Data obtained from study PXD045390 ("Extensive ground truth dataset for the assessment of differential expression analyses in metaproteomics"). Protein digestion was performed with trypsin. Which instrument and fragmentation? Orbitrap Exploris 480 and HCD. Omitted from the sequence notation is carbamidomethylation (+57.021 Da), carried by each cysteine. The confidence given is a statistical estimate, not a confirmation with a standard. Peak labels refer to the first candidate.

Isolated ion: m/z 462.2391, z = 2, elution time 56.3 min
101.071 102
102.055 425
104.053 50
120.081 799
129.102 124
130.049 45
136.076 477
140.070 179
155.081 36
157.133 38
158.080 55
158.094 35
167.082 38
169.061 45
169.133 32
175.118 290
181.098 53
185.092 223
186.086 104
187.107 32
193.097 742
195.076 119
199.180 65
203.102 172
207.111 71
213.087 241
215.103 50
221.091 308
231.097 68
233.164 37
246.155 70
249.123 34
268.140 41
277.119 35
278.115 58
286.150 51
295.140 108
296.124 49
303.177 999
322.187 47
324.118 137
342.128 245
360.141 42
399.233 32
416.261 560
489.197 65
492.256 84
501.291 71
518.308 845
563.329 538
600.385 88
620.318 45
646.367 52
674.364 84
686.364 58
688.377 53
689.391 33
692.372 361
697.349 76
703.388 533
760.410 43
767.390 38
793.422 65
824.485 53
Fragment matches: 175.118 -> y1 | 246.155 -> y2 | 303.177 -> y3 | 416.261 -> y4 | 563.329 -> y5 | 692.372 -> y6 | 793.422 -> y7 | 231.097 -> b2 | 360.141 -> b3 | 158.094 -> y1-NH3 | 286.150 -> y3-NH3 | 399.233 -> y4-NH3 | 674.364 -> y6-H2O | 213.087 -> b2-H2O | 342.128 -> b3-H2O | 489.197 -> b4-H2O | 102.055 -> a1 | 203.102 -> a2 | 249.123 -> EF-CO internal | 277.119 -> EF internal | 120.081 -> immonium F
Leading candidate: ETEFLGAR picked at isotope +1
Probability correct: 0.90
Calculated mass: 921.4556 Da; Explained intensity: 48%; Cleavages seen: 7 of 7; Measured neutral mass: 922.464 Da (M+1 peak)
Looks chimeric with: GYGQPVFR, charge 2, m/z 462.24; its peaks: 221.091 -> b2 | 278.115 -> b3 | 322.187 -> y2 | 518.308 -> y4 | 646.367 -> y5 | 703.388 -> y6